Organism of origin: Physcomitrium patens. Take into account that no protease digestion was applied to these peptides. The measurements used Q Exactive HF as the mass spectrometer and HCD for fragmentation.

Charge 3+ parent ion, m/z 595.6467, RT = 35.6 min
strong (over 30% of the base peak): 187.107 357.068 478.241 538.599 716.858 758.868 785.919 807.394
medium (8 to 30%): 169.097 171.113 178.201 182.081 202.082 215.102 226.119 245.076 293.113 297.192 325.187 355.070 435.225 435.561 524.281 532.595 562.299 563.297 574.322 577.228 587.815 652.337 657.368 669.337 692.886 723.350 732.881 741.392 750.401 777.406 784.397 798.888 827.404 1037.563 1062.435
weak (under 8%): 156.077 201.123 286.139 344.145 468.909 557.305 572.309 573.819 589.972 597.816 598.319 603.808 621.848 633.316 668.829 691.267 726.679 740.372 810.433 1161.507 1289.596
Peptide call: DVADAAVKNARDNLNKA [confident]
Modifications: none | Calculated mass: 1783.9177 Da | Explained intensity: 33% | From protein: Uncharacterized protein (LOC112272658, A0A2K1IX92) | Location: 151-167 | Precursor neutral mass: 1783.918 Da | Order not fixed by the main ion series: K8-A10, R11-N15, K16-A17
Peak annotations: 785.919 y15++, 187.107 a2+, 478.241 b10++, 750.401 y14++, 215.102 b2+, 692.886 y13++, 741.392 y14-H2O++, 524.281 y15+++, 777.406 y15-NH3++, 657.368 y12++, 784.397 b15++, 572.309 y10++, 557.305 y16+++, 621.848 y11++, 201.123 y2-NH3+, 286.139 b3+, 589.972 p-NH3+++
Probably co-isolated: AVPAGVKVEEINHEEY, 3+, precursor 595.30. Ions: 171.113 b2+, 182.081 y1+, 577.228 y4+, 691.267 y5+, 1062.435 y8+, 1161.507 y9+, 1289.596 y10+